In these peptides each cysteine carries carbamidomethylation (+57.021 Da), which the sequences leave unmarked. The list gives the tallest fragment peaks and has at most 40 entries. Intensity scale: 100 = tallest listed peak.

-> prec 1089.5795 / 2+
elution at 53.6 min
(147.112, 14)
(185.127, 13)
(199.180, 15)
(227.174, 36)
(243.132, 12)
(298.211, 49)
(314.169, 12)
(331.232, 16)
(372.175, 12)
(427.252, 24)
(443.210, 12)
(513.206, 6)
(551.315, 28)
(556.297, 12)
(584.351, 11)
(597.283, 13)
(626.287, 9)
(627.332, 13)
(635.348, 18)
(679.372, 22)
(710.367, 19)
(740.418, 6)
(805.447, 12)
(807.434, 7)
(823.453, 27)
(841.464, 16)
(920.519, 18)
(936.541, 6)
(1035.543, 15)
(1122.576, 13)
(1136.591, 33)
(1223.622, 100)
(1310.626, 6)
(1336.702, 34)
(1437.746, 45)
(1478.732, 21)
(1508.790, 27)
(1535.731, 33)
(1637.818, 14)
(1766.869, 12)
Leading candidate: LLALEEATLSTDLQQGYALK picked at isotope +1, strong
Molecular formula: C97H161N23O33
Intensity explained: 79%
Measured neutral mass: 2177.144 Da (M+1 peak)
Order not fixed by the main ion series: G16-Y17, A18-L19
Matched peaks: 1223.622 [y(11)], 298.211 [b(3)], 1437.746 [y(13)], 227.174 [b(2)], 1336.702 [y(12)], 1136.591 [y(10)], 551.315 [y(5)], 1508.790 [y(14)], 823.453 [b(8)-H2O], 427.252 [LALE internal], 679.372 [y(6)], 710.367 [y(13)-H2O++], 920.519 [y(8)], 331.232 [y(3)], 841.464 [b(8)], 199.180 [a(2)], 1035.543 [y(9)], 1637.818 [y(15)], 147.112 [y(1)], 185.127 [LA internal], 443.210 [ALEE internal], 314.169 [ALE internal], 1766.869 [y(16)], 372.175 [LEE internal], 243.132 [LE internal], 807.434 [y(7)], 740.418 [b(7)], 936.541 [b(9)-H2O]

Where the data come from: The sample under study is from Homo sapiens. The digest was prepared with trypsin. Peptide fragmentation: HCD.